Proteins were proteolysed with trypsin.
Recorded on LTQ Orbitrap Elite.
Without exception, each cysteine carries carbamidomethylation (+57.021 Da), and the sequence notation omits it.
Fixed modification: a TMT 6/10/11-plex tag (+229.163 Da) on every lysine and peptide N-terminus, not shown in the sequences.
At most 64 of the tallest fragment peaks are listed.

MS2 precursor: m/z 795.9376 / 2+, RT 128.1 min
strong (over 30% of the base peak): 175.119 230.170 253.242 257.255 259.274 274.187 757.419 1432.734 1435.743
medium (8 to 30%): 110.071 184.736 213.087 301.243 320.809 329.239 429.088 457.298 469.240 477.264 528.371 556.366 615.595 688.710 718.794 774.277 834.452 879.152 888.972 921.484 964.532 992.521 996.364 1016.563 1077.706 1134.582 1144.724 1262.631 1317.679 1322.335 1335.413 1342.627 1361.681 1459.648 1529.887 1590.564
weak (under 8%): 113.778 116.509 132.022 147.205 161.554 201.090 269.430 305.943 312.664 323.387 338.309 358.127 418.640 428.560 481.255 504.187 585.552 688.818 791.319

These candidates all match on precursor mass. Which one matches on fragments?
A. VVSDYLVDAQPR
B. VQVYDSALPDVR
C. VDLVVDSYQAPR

Answer: B
Series b and y, matched ions: 4 for A, 12 for B and 3 for C.

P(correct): 0.99
Assigned peaks: y1 at 175.12, intact tag at 230.17, y2 at 274.19, a1 at 301.24, b1 at 329.24, b2 at 457.30, y4-NH3 at 469.24, a3 at 528.37, b3 at 556.37, y7 at 757.42, b5 at 834.45, b6 at 921.48, a7 at 964.53, b7 at 992.52, y10 at 1134.58, y11 at 1262.63, b10 at 1317.68